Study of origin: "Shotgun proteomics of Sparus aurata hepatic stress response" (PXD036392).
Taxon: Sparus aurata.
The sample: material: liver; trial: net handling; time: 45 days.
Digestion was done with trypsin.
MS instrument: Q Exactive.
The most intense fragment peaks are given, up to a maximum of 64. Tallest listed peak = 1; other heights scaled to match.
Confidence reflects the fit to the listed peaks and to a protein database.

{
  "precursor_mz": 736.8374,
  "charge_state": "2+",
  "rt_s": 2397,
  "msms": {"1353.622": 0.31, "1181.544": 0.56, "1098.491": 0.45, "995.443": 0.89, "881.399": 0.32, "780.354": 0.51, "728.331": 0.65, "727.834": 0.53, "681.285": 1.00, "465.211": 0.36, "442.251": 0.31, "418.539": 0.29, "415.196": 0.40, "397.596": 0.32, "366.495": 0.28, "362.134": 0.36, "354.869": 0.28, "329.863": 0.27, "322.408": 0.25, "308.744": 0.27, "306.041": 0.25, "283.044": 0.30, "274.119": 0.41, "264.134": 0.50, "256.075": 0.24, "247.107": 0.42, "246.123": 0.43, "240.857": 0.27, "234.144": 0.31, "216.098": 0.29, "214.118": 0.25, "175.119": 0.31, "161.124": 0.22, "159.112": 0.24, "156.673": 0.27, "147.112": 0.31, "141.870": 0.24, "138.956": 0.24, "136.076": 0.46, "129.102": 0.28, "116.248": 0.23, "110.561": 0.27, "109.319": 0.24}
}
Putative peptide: QYSVNTVTDC[Carbamidomethyl]ASK
Estimated probability: 99%
Next best: nothing close
Mods: carbamidomethylation on C10 | Elemental formula: C60H97N17O24S | Calculated monoisotopic mass: 1471.6613 Da | Precursor error: -0.7 ppm | Backbone bonds with an ion: 8 of 12 | Protein: Plasminogen (PLG, A0A671V3J7) | Protein positions: 43-55 | Precursor neutral mass: 1471.660 Da
Identified fragments:
y1: 147.112
y2: 234.144
y4: 465.211
y6: 681.285
y7: 780.354
y8: 881.399
y9: 995.443
y11: 1181.544
y1-H2O: 129.102
b2-H2O: 274.119
b3-NH3: 362.134
a2: 264.134
prec-H2O 2+: 727.834
internal VN: 214.118
internal NT: 216.098
imm. Y: 136.076
prec-H2O 2+ 13C: 728.331